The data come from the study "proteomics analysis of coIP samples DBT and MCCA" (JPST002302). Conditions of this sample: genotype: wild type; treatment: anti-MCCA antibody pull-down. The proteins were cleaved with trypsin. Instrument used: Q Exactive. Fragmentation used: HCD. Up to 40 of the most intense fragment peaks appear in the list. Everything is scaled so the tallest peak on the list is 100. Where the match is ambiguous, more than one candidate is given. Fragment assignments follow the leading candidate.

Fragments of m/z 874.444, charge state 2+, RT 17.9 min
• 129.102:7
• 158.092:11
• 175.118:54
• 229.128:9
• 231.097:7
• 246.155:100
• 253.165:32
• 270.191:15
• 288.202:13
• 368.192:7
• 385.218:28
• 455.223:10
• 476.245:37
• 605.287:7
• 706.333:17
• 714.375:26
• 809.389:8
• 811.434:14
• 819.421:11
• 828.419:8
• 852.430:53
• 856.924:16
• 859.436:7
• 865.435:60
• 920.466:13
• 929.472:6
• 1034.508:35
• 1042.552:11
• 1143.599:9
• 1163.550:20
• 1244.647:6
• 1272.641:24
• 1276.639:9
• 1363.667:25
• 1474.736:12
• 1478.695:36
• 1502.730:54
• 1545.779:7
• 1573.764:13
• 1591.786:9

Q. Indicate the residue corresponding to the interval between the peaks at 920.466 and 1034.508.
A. With a residue mass of 114.043, asparagine (N) matches the gap of 114.042.

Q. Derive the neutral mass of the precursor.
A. The m/z less the proton mass (1.00728), all multiplied by 2, is 1746.873 Da.

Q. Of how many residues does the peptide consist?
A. Number of residues: 15.

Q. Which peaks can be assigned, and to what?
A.
175.118  y_1
246.155  y_2
476.245  y_4
605.287  y_5
706.333  y_6
819.421  y_7
920.466  y_8
1034.508  y_9
1163.550  y_10
1276.639  y_11
1363.667  y_12
1478.695  y_13
270.191  b_2
385.218  b_3
714.375  b_6
828.419  b_7
929.472  b_8
1042.552  b_9
1143.599  b_10
1272.641  b_11
1502.730  b_13
1573.764  b_14
158.092  y_1-NH3
229.128  y_2-NH3
809.389  y_14-NH3++
253.165  b_2-NH3
368.192  b_3-NH3
455.223  b_4-NH3
1244.647  a_11
1474.736  a_13
1545.779  a_14
865.435  prec-H2O++
231.097  int. TE

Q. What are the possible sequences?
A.
1. LRDSLENTLTETEAR	confident

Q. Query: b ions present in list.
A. b2, b3, b6, b7, b8, b9, b10, b11, b13 and b14.

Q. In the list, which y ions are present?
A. y1, y2, y4, y5, y6, y7, y8, y9, y10, y11, y12 and y13.

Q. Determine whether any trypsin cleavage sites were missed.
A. 1 found, after R2.

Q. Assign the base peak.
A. The peak at m/z 246.155 is the ion y_2, which here means the last 2 residues (AR), charge 1+.